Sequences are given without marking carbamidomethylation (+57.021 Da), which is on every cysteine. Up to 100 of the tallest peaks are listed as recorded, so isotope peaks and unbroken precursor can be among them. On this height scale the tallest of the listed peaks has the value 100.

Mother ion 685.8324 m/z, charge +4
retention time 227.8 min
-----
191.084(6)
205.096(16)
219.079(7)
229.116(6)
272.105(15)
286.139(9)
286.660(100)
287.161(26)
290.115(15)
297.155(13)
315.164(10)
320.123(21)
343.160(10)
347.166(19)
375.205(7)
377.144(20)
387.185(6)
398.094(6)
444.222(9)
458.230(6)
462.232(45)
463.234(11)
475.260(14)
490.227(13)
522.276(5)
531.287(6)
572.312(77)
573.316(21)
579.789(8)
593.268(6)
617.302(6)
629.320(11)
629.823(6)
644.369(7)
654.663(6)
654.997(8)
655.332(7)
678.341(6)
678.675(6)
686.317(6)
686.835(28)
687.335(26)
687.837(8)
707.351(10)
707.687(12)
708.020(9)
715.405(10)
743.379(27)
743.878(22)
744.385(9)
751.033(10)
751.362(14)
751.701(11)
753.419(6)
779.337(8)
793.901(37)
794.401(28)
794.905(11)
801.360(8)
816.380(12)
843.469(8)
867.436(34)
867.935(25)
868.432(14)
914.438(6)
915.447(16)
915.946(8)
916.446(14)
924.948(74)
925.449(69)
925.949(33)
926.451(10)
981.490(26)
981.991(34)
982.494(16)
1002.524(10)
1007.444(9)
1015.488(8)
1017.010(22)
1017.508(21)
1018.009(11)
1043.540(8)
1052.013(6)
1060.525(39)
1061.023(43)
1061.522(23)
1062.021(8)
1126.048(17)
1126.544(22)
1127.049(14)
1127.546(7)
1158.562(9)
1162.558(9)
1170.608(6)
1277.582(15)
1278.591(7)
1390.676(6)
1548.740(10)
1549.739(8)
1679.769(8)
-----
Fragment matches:
- 286.66: y5^2+
- 572.31: y5
- 924.95: y16^2+
- 925.45: y16^2+ isotope
- 462.23: a5
- 1061.02: y19^2+ isotope
- 1060.53: y19^2+
- 793.90: y14^2+
- 981.99: y17^2+ isotope
- 867.44: y15^2+
- 925.95: y16^2+ 2nd isotope
- 794.40: y14^2+ isotope
- 743.38: y13^2+
- 287.16: y5^2+ isotope
- 981.49: y17^2+
- 867.94: y15^2+ isotope
- 1061.52: y19^2+ 2nd isotope
- 1126.54: y20^2+ isotope
- 1017.01: y18^2+
- 743.88: y13^2+ isotope
- 1017.51: y18^2+ isotope
- 573.32: y5 isotope
- 320.12: b3
- 377.14: b4
- 347.17: y3
- 1126.05: y20^2+
- 205.10: b2
- 915.45: y8
- 982.49: y17^2+ 2nd isotope
- 272.11: internal MSA-18
- 290.12: internal MSA
- 475.26: y4
- 751.36: y20^3+ isotope
- 1127.05: y20^2+ 2nd isotope
- 868.43: y15^2+ 2nd isotope
- 916.45: y8 isotope
- 490.23: b5
- 707.69: y19^3+ isotope
- 816.38: y7
- 794.91: y14^2+ 2nd isotope
- 629.32: y11^2+
- 463.23: a5 isotope
- 751.70: y20^3+ 2nd isotope
- 1018.01: y18^2+ 2nd isotope
- 751.03: y20^3+
- 707.35: y19^3+
- 343.16: internal GDGI
- 926.45: y16^2+ 3rd isotope
- 286.14: internal DGI
- 1007.44: b10
- 1158.56: y10
- 708.02: y19^3+ 2nd isotope
- 744.39: y13^2+ 2nd isotope
- 579.79: y10^2+
- 1679.77: b16-18
- 655.00: y17^3+ isotope
- 1043.54: y9
- 1062.02: y19^2+ 3rd isotope
- 779.34: b8
- 1127.55: y20^2+ 3rd isotope
- 219.08: internal MS
- 655.33: y17^3+ 2nd isotope
- 229.12: internal ID
- 678.34: y18^3+
- 629.82: y11^2+ isotope
- 387.19: internal SAID
- 1052.01: y19-17^2+
- 191.08: internal MS-28
- 654.66: y17^3+
- 458.23: y8^2+
- 678.68: y18^3+ isotope
- 522.28: y9^2+
Call: FGDGIMSAIDFTLDVDKVEDPKGDR, more likely than not, 70%; else FGDGIMSAIDFTIDVDKVEDPKGDR, less likely, 30%
These differ only by I and L, which have the same mass.

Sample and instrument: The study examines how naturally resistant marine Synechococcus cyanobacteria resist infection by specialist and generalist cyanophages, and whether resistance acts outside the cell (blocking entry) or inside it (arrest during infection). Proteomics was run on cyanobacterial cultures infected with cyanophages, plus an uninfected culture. Protease for the digest: trypsin. The peptide ions were fragmented by HCD; the mass spectrometer was Q Exactive.